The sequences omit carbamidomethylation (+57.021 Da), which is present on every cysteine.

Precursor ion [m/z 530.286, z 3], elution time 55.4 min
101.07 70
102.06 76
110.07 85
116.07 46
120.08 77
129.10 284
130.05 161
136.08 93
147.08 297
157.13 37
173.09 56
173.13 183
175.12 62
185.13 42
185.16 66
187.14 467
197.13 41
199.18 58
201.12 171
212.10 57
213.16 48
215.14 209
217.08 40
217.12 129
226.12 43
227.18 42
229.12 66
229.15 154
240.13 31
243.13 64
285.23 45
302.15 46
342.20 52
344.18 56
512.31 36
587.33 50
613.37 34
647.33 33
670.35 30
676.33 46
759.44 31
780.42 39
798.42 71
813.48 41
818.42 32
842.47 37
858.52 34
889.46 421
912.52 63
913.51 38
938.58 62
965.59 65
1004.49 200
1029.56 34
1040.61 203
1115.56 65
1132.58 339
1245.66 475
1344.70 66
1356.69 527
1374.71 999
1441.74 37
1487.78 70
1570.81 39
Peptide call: TIEIKDGRGQASTGR - 0.99
Modifications: none | Formula: C64H113N23O24 | Calculated monoisotopic mass: 1587.8329 Da | Explained intensity: 55% | Protein's organism: Mus musculus | Neutral mass: 1587.836 Da
Annotated peaks: 1374.71 = y13, 1356.69 = y13-H2O, 1245.66 = y12, 187.14 = a2, 889.46 = y9, 1132.58 = y11, 215.14 = b2, 1004.49 = y10, 102.06 = immonium E, 1487.78 = y14, 1115.56 = y11-NH3, 243.13 = internal-IE, 175.12 = y1, 344.18 = b3, 676.33 = y7, 197.13 = b2-H2O, 913.51 = b8, 670.35 = b13-H2O(2+)

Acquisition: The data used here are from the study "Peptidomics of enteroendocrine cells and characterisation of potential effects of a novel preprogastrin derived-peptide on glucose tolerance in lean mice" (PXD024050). The sample material stems from Mus musculus. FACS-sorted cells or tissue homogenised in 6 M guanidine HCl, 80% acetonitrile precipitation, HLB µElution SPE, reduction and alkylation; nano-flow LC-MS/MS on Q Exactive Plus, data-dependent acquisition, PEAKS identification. The peptides went into the measurement without being digested by a protease.